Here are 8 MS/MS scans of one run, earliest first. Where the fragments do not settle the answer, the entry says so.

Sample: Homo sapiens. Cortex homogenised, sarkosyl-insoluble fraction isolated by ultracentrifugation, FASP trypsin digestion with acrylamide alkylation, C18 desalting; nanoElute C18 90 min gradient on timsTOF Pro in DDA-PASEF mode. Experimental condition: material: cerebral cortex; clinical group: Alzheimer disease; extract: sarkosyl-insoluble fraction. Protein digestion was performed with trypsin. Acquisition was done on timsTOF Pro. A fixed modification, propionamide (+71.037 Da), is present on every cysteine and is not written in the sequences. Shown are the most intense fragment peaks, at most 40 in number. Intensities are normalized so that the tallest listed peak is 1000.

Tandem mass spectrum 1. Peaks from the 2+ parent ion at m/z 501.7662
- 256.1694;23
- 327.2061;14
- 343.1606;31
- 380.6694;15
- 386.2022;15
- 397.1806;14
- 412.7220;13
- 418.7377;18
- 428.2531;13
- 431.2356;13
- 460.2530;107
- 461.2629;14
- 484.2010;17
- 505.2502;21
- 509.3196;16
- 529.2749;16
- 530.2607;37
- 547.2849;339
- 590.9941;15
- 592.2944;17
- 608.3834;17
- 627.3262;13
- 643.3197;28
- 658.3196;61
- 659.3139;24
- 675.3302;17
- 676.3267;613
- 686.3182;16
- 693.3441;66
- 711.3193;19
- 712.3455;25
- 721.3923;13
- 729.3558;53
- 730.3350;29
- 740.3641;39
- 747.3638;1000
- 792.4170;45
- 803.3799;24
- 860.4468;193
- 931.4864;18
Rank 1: AAIAESGVER (confidence 0.99)
Explained peaks:
- 256.1694;23 (b3)
- 327.2061;14 (b4)
- 343.1606;31 (?)
- 380.6694;15 (?)
- 386.2022;15 (y3-17)
- 397.1806;14 (?)
- 412.7220;13 (?)
- 418.7377;18 (?)
- 428.2531;13 (?)
- 431.2356;13 (?)
- 460.2530;107 (y4)
- 461.2629;14 (?)
- 484.2010;17 (?)
- 505.2502;21 (?)
- 509.3196;16 (?)
- 529.2749;16 (y5-18)
- 530.2607;37 (y5-17)
- 547.2849;339 (y5)
- 590.9941;15 (?)
- 592.2944;17 (?)
- 608.3834;17 (?)
- 627.3262;13 (?)
- 643.3197;28 (?)
- 658.3196;61 (y6-18)
- 659.3139;24 (?)
- 675.3302;17 (?)
- 676.3267;613 (y6)
- 686.3182;16 (?)
- 693.3441;66 (?)
- 711.3193;19 (?)
- 712.3455;25 (?)
- 721.3923;13 (?)
- 729.3558;53 (y7-18)
- 730.3350;29 (y7-17)
- 740.3641;39 (?)
- 747.3638;1000 (y7)
- 792.4170;45 (?)
- 803.3799;24 (?)
- 860.4468;193 (y8)
- 931.4864;18 (y9)

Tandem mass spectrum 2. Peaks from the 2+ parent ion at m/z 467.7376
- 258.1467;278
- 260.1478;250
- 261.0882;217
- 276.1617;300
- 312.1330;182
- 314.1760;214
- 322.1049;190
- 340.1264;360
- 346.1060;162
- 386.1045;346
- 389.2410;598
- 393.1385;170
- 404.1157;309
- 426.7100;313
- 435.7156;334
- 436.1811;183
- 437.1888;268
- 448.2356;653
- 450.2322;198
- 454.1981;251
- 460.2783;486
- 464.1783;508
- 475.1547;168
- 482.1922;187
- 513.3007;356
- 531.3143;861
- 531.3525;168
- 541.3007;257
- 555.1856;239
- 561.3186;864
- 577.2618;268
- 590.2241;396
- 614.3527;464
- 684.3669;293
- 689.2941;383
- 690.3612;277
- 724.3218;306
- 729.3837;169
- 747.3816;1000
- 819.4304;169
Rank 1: no confident match

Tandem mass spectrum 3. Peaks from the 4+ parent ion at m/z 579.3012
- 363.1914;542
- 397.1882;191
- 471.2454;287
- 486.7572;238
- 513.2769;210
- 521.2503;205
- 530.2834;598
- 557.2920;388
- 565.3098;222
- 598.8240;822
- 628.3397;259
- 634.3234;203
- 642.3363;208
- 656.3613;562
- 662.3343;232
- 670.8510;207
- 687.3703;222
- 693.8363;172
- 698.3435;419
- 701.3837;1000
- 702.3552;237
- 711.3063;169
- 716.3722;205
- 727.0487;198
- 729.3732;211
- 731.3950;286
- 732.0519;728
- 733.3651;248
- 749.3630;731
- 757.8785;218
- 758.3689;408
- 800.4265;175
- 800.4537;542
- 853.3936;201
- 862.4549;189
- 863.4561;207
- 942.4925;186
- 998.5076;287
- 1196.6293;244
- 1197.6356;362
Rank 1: CGSLGNIHHKPGGGQVE(-h2o)VKSEK (confidence 0.30); alternatively CGSLGNIHHKPGGGQVEVKS(-h2o)EK (confidence 0.05)
Explained peaks under the best match:
- 363.1914;542 (y3)
- 397.1882;191 (?)
- 471.2454;287 (?)
- 486.7572;238 (?)
- 513.2769;210 (y10-17^2)
- 521.2503;205 (?)
- 530.2834;598 (?)
- 557.2920;388 (?)
- 565.3098;222 (?)
- 598.8240;822 (y12^2)
- 628.3397;259 (y18^3)
- 634.3234;203 (?)
- 642.3363;208 (?)
- 656.3613;562 (?)
- 662.3343;232 (?)
- 670.8510;207 (?)
- 687.3703;222 (?)
- 693.8363;172 (b14^2)
- 698.3435;419 (?)
- 701.3837;1000 (y6)
- 702.3552;237 (?)
- 711.3063;169 (?)
- 716.3722;205 (?)
- 727.0487;198 (?)
- 729.3732;211 (?)
- 731.3950;286 (y14^2)
- 732.0519;728 (?)
- 733.3651;248 (?)
- 749.3630;731 (b15-17^2)
- 757.8785;218 (b15^2)
- 758.3689;408 (?)
- 800.4265;175 (?)
- 800.4537;542 (y7)
- 853.3936;201 (b8)
- 862.4549;189 (?)
- 863.4561;207 (?)
- 942.4925;186 (?)
- 998.5076;287 (?)
- 1196.6293;244 (y12)
- 1197.6356;362 (?)

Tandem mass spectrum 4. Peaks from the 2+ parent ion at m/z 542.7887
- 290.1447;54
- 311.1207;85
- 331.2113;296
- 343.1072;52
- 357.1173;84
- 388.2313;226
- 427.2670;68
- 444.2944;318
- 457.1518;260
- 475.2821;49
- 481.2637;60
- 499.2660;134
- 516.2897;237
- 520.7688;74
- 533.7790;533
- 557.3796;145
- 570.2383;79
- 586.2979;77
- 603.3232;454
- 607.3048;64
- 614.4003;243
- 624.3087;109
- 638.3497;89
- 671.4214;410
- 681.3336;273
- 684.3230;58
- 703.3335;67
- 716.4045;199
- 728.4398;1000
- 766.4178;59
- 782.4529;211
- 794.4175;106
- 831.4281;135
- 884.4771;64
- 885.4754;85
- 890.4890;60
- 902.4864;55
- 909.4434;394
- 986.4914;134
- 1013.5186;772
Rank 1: AQ(-nh3)CGGGLLGVR (confidence 0.70)
Explained peaks:
- 290.1447;54 (?)
- 311.1207;85 (?)
- 331.2113;296 (y3)
- 343.1072;52 (internal Q(-nh3)CG)
- 357.1173;84 (b3)
- 388.2313;226 (?)
- 427.2670;68 (y4-17)
- 444.2944;318 (y4)
- 457.1518;260 (?)
- 475.2821;49 (?)
- 481.2637;60 (?)
- 499.2660;134 (?)
- 516.2897;237 (?)
- 520.7688;74 (?)
- 533.7790;533 (p-18^2)
- 557.3796;145 (y5)
- 570.2383;79 (?)
- 586.2979;77 (?)
- 603.3232;454 (?)
- 607.3048;64 (?)
- 614.4003;243 (y6)
- 624.3087;109 (?)
- 638.3497;89 (?)
- 671.4214;410 (y7)
- 681.3336;273 (?)
- 684.3230;58 (?)
- 703.3335;67 (?)
- 716.4045;199 (?)
- 728.4398;1000 (y8)
- 766.4178;59 (?)
- 782.4529;211 (?)
- 794.4175;106 (?)
- 831.4281;135 (?)
- 884.4771;64 (?)
- 885.4754;85 (y9-17)
- 890.4890;60 (?)
- 902.4864;55 (y9)
- 909.4434;394 (?)
- 986.4914;134 (?)
- 1013.5186;772 (y10)

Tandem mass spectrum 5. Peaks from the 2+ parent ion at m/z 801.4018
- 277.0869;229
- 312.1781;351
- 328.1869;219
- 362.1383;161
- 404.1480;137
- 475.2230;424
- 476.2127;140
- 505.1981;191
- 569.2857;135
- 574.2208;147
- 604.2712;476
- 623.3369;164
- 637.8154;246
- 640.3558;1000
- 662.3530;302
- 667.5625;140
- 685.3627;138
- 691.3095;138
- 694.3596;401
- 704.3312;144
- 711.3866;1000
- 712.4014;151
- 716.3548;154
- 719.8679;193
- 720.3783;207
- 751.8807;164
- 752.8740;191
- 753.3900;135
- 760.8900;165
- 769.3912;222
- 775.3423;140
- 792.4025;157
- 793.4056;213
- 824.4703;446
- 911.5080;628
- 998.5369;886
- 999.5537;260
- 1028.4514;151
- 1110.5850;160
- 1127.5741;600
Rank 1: VDLM(ox)ESSIAQSIHR (confidence 0.99)
Explained peaks:
- 277.0869;229 (internal M(ox)E)
- 312.1781;351 (y2)
- 328.1869;219 (b3)
- 362.1383;161 (?)
- 404.1480;137 (?)
- 475.2230;424 (b4)
- 476.2127;140 (?)
- 505.1981;191 (internal DLM(ox)E)
- 569.2857;135 (?)
- 574.2208;147 (?)
- 604.2712;476 (b5)
- 623.3369;164 (y5-17)
- 637.8154;246 (y11^2)
- 640.3558;1000 (y5)
- 662.3530;302 (y12-64^2)
- 667.5625;140 (?)
- 685.3627;138 (?)
- 691.3095;138 (b6)
- 694.3596;401 (y12^2)
- 704.3312;144 (?)
- 711.3866;1000 (y6)
- 712.4014;151 (?)
- 716.3548;154 (?)
- 719.8679;193 (y13-64^2)
- 720.3783;207 (?)
- 751.8807;164 (y13^2)
- 752.8740;191 (?)
- 753.3900;135 (?)
- 760.8900;165 (?)
- 769.3912;222 (?)
- 775.3423;140 (?)
- 792.4025;157 (p-18^2)
- 793.4056;213 (?)
- 824.4703;446 (y7)
- 911.5080;628 (y8)
- 998.5369;886 (y9)
- 999.5537;260 (?)
- 1028.4514;151 (?)
- 1110.5850;160 (?)
- 1127.5741;600 (y10)

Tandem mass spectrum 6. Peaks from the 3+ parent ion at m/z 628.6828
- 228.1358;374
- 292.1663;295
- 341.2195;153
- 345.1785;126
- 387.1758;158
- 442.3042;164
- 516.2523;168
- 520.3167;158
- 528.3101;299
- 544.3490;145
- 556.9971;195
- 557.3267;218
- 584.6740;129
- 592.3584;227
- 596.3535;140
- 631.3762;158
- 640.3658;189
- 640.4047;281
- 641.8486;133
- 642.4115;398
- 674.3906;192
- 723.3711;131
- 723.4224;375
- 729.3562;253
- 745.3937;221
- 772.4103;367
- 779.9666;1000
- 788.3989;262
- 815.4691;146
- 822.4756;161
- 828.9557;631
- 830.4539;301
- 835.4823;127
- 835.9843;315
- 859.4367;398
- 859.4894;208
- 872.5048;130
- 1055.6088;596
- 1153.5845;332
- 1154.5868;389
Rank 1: VQIVYKPVDLSKVTS(ph)K (confidence 0.50); alternatively VQIVYKPVDLSKVT(ph)SK (confidence 0.35); alternatively VQIVYKPVDLS(ph)KVTSK (confidence 0.05)
Explained peaks under the best match:
- 228.1358;374 (b2)
- 292.1663;295 (internal YK)
- 341.2195;153 (b3)
- 345.1785;126 (?)
- 387.1758;158 (?)
- 442.3042;164 (?)
- 516.2523;168 (?)
- 520.3167;158 (?)
- 528.3101;299 (y10-98^2)
- 544.3490;145 (y5-98)
- 556.9971;195 (?)
- 557.3267;218 (?)
- 584.6740;129 (?)
- 592.3584;227 (y11-98^2)
- 596.3535;140 (?)
- 631.3762;158 (y6-98)
- 640.3658;189 (internal PVDLSK)
- 640.4047;281 (?)
- 641.8486;133 (?)
- 642.4115;398 (?)
- 674.3906;192 (?)
- 723.3711;131 (?)
- 723.4224;375 (y13-98^2)
- 729.3562;253 (y6)
- 745.3937;221 (?)
- 772.4103;367 (y13^2)
- 779.9666;1000 (y14-98^2)
- 788.3989;262 (?)
- 815.4691;146 (?)
- 822.4756;161 (?)
- 828.9557;631 (y14^2)
- 830.4539;301 (?)
- 835.4823;127 (?)
- 835.9843;315 (?)
- 859.4367;398 (?)
- 859.4894;208 (y8-98)
- 872.5048;130 (?)
- 1055.6088;596 (y10-98)
- 1153.5845;332 (y10)
- 1154.5868;389 (y10+i)

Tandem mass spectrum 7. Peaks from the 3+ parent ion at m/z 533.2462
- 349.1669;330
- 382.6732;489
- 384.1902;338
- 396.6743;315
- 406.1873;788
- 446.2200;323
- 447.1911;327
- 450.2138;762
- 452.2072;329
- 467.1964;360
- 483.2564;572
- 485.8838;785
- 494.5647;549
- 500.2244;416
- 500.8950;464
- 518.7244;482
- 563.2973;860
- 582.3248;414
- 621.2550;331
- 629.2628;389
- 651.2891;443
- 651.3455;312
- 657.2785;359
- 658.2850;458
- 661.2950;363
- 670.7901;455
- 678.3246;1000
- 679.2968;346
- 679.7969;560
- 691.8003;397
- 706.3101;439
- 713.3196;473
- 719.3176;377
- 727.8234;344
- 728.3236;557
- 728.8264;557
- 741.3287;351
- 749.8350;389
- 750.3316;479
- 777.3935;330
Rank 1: none found

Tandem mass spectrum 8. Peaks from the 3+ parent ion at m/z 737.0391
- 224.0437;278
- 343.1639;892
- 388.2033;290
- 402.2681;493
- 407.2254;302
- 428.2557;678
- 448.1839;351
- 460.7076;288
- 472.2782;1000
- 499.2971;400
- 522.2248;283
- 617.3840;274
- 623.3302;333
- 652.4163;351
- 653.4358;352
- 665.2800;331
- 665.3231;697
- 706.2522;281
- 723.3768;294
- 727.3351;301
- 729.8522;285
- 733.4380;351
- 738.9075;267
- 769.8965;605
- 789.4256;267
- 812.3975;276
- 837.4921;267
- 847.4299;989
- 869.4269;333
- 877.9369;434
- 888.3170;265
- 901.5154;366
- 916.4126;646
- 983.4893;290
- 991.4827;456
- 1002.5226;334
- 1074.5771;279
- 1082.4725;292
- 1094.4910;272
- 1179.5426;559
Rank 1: GGIDINTCNQN(deam)GLNALHLAAK (confidence 0.55); alternatively GGIDINTCN(deam)QNGLNALHLAAK (confidence 0.20); alternatively GGIDINTCNQ(deam)NGLNALHLAAK (confidence 0.05)
Explained peaks under the best match:
- 224.0437;278 (?)
- 343.1639;892 (b4)
- 388.2033;290 (?)
- 402.2681;493 (y4)
- 407.2254;302 (?)
- 428.2557;678 (?)
- 448.1839;351 (?)
- 460.7076;288 (?)
- 472.2782;1000 (?)
- 499.2971;400 (?)
- 522.2248;283 (?)
- 617.3840;274 (?)
- 623.3302;333 (?)
- 652.4163;351 (y6)
- 653.4358;352 (?)
- 665.2800;331 (?)
- 665.3231;697 (?)
- 706.2522;281 (?)
- 723.3768;294 (?)
- 727.3351;301 (?)
- 729.8522;285 (?)
- 733.4380;351 (?)
- 738.9075;267 (?)
- 769.8965;605 (y14^2)
- 789.4256;267 (?)
- 812.3975;276 (?)
- 837.4921;267 (y8)
- 847.4299;989 (?)
- 869.4269;333 (?)
- 877.9369;434 (?)
- 888.3170;265 (?)
- 901.5154;366 (?)
- 916.4126;646 (?)
- 983.4893;290 (?)
- 991.4827;456 (y18^2)
- 1002.5226;334 (?)
- 1074.5771;279 (?)
- 1082.4725;292 (?)
- 1094.4910;272 (?)
- 1179.5426;559 (?)